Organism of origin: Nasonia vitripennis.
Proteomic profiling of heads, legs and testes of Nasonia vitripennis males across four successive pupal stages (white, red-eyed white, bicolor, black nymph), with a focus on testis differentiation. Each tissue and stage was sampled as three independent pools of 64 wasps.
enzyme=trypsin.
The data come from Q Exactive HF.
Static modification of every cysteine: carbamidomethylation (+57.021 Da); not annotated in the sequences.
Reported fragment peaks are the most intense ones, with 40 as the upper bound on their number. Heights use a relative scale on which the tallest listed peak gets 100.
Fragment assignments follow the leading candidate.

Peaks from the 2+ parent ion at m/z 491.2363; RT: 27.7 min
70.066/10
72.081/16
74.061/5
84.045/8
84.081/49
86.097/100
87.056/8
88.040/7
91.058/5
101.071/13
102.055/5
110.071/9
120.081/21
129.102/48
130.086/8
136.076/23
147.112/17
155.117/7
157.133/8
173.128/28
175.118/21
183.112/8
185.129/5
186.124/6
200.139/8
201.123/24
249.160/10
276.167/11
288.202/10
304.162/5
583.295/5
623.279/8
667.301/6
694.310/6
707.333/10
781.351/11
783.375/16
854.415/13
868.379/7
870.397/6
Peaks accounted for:
84.05: immonium E-H2O
86.10: immonium L/I
88.04: immonium D
102.06: immonium E
120.08: immonium F
173.13: a2
175.12: y1
183.11: b2-H2O
201.12: b2
623.28: y5
694.31: y6
781.35: y7
868.38: y8
Putative IDs:
1. LSSAGDEFR, probability 0.99
Calculated monoisotopic mass: 980.4563 Da | Error: +1.8 ppm | Matched intensity: 43% | Measured neutral mass: 980.458 Da